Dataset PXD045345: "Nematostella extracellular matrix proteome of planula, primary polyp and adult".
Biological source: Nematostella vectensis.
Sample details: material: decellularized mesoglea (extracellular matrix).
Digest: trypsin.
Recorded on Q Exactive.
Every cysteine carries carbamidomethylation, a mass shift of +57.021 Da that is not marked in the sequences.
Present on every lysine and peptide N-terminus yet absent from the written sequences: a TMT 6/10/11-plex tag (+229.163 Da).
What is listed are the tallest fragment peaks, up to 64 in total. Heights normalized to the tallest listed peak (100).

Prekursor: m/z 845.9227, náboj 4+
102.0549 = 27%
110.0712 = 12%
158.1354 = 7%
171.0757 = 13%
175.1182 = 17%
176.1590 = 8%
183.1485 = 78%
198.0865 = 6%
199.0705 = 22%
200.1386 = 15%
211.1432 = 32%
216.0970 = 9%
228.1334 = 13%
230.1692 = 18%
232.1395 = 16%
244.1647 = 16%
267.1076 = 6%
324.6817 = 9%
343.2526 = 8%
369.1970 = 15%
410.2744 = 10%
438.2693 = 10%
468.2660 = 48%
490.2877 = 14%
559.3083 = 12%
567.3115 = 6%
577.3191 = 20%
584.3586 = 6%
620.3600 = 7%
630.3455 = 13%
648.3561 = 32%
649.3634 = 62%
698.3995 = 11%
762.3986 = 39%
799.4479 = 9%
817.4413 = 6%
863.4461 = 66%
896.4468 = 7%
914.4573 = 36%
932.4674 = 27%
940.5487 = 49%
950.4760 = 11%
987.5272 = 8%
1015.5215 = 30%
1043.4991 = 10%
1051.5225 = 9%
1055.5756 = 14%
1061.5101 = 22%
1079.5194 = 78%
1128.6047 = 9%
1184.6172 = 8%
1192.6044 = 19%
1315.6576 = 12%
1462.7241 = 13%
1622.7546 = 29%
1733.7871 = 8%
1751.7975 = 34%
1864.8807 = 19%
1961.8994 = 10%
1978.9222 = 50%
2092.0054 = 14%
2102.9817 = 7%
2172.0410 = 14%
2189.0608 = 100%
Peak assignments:
175.1182,y1
232.1395,y2
369.1970,y3
468.2660,y4
940.5487,y6
1055.5756,y7
1184.6172,y8
1315.6576,y9
1462.7241,y10
1622.7546,y11
1751.7975,y12
1864.8807,y13
1978.9222,y14
2092.0054,y15
2189.0608,y16
343.2526,b1
490.2877,b2
577.3191,b3
648.3561,b4
762.3986,b5
863.4461,b6
950.4760,b7
1079.5194,b8
1192.6044,b9
1733.7871,y12-H2O
1961.8994,y14-NH3
2172.0410,y16-NH3
559.3083,b3-H2O
584.3586,b4-CH4SO
630.3455,b4-H2O
698.3995,b5-CH4SO
799.4479,b6-CH4SO
932.4674,b7-H2O
1015.5215,b8-CH4SO
1061.5101,b8-H2O
1128.6047,b9-CH4SO
620.3600,a4
1051.5225,a8
183.1485,int(IP-CO)
198.0865,int(NT-H2O)
200.1386,int(IN-CO)
211.1432,int(IP)
216.0970,int(NT)
228.1334,int(IN)
438.2693,int(IPIN)
567.3115,int(PINIE)
102.0549,imm E
110.0712,imm H
230.1692,tag ion
Call: LM[Oxidation]SANTSEIPINIECFMEDKDVHGR (0.99)
Modified residues: oxidation on M2; Molecular formula: C138[13C]8H236N36[15N]2O47S3; Theoretical neutral mass: 3379.6616 Da; Bonds covered: 23 of 24; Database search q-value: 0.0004; From protein: Uncharacterized protein (NEMVEDRAFT_v1g233881, A7RFJ9); Organism: Nematostella vectensis; Order not shown by the fragments: K20-D21